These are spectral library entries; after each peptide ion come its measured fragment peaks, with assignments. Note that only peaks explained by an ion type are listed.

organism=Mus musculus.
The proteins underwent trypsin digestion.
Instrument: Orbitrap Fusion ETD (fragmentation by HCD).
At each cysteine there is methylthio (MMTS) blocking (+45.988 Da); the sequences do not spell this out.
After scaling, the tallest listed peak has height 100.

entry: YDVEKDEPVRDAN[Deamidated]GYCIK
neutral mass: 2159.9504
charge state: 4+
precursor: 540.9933
m/z (Th) | RA % | Annotation
:-: | :-: | :-:
129.10 | 32.9 | y1-H2O
130.09 | 14.3 | y1-NH3
136.08 | 100.0 | immonium Y
147.11 | 20.5 | y1
251.10 | 9.3 | a2
260.20 | 8.9 | y2
279.10 | 10.4 | b2
409.20 | 7.5 | y3
628.30 | 7.9 | y16+++
629.28 | 13.9 | y5
641.80 | 18.3 | y11++
654.32 | 9.2 | int. PVRDAN[Deamidated]
666.64 | 9.6 | y17+++
706.33 | 11.4 | y12++
763.84 | 16.4 | y13++
819.36 | 5.8 | y14-NH3++
827.89 | 12.1 | y14++
892.41 | 10.0 | y15++
Chance of being right: 90%

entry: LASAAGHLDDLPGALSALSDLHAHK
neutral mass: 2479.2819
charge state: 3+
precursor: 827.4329
m/z (Th) | RA % | Annotation
:-: | :-: | :-:
147.11 | 5.4 | y1
155.08 | 16.5 | int. PG
157.13 | 9.5 | a2
185.13 | 10.6 | b2
201.12 | 6.3 | int. LS
209.10 | 6.7 | int. HA
226.12 | 25.3 | int. PGA
254.15 | 6.3 | b3-H2O
272.16 | 6.2 | b3
284.17 | 10.8 | y2
339.20 | 15.0 | int. LPGA
355.21 | 10.3 | y3
492.27 | 13.5 | y4
539.79 | 7.4 | y10++
580.32 | 6.3 | a7
596.32 | 6.1 | y11++
600.81 | 5.4 | b13-H2O++
605.35 | 19.5 | y5
608.32 | 10.9 | b7
609.81 | 13.8 | b13++
645.33 | 18.5 | b14++
708.88 | 12.9 | y14++
720.38 | 13.4 | y6
721.39 | 13.2 | b8
789.40 | 6.4 | y7-H2O
807.41 | 52.0 | y7
836.43 | 6.0 | b9
920.50 | 37.0 | y8
951.45 | 49.3 | b10
991.53 | 30.5 | y9
1036.54 | 13.6 | a11
1046.53 | 13.4 | b11-H2O
1060.55 | 9.3 | y10-H2O
1064.54 | 100.0 | b11
1078.56 | 61.0 | y10
1191.65 | 18.2 | y11
1218.61 | 11.5 | b13
1289.65 | 30.7 | b14
1319.71 | 8.8 | y13
1416.76 | 11.0 | y14
Chance of being right: 99%

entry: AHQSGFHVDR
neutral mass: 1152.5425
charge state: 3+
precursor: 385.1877
m/z (Th) | RA % | Annotation
:-: | :-: | :-:
120.08 | 44.6 | immonium F
158.09 | 9.6 | y1-NH3
175.12 | 100.0 | y1
181.11 | 21.5 | a2
198.09 | 3.6 | int. QS-H2O
209.10 | 46.2 | b2
209.14 | 9.5 | int. HV-CO
216.10 | 3.5 | int. QS
237.14 | 7.9 | int. HV
263.64 | 37.4 | y4++
266.13 | 8.0 | int. HQ
273.12 | 12.5 | y2-NH3
285.13 | 5.9 | int. FH
290.15 | 25.1 | y2
342.16 | 5.6 | int. GFH
352.16 | 3.7 | int. HVD
361.51 | 4.7 | y9+++
365.69 | 5.1 | y6++
389.22 | 75.6 | y3
409.21 | 4.0 | y7++
410.18 | 4.7 | int. HQSG
429.19 | 3.6 | int. SGFH
464.23 | 10.1 | y8-H2O++
464.72 | 15.7 | y8-NH3++
509.25 | 5.6 | y4-NH3
526.28 | 39.4 | y4
628.29 | 4.1 | b6
673.34 | 6.6 | y5
730.37 | 16.7 | y6
817.40 | 16.9 | y7
Chance of being right: 99%